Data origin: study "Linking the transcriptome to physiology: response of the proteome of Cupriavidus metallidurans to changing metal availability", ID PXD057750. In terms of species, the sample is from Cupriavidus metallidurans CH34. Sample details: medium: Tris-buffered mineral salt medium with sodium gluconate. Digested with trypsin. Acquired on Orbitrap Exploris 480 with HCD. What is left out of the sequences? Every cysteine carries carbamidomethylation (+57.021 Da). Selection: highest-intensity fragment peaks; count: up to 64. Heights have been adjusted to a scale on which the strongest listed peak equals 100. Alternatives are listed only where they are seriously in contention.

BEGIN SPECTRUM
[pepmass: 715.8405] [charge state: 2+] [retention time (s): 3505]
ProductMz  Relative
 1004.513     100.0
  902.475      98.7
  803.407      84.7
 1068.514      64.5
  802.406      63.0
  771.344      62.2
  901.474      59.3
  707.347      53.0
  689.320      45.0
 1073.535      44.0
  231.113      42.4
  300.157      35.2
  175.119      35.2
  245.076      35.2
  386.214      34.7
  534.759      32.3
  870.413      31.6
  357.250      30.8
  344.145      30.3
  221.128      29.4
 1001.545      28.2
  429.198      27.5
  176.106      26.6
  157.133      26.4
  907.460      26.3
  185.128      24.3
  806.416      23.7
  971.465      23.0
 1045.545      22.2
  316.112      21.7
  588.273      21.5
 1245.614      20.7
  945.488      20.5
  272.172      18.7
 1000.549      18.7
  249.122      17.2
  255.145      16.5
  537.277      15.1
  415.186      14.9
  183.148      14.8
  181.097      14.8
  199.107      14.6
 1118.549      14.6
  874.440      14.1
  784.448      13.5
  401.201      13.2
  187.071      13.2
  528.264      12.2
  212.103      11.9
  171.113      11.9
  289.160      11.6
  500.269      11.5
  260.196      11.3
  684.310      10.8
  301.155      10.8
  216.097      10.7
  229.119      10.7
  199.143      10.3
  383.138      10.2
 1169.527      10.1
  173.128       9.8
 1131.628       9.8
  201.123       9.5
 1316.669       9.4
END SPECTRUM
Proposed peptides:
  FTNPTVSM(+15.99)FQSR	99%
Modified residues: oxidation on M8; Theoretical neutral mass: 1429.6660 Da; Precursor error: +0.3 ppm; Cleavages seen: 9 of 11; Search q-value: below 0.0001; Protein: O-succinylhomoserine sulfhydrylase (metB, Q1LKJ0); Position in protein: 64-75; Protein's organism: Cupriavidus metallidurans; Order taken from the database: F1-T2, F9-Q10
Peaks accounted for: 175.119 (y1+ +R), 537.277 (y4+ +FQS), 684.310 (y5+ +M(+15.99)), 771.344 (y6+ +S), 870.413 (y7+ +V), 971.465 (y8+ +T), 1068.514 (y9+ +P), 534.759 (y9++), 249.122 (b2+ +FT), 1169.527 (b10+), 707.347 (y6-CH4SO+), 806.416 (y7-CH4SO+), 907.460 (y8-CH4SO+), 1004.513 (y9-CH4SO+), 1118.549 (y10-CH4SO+), 231.113 (b2-H2O+), 221.128 (a2+)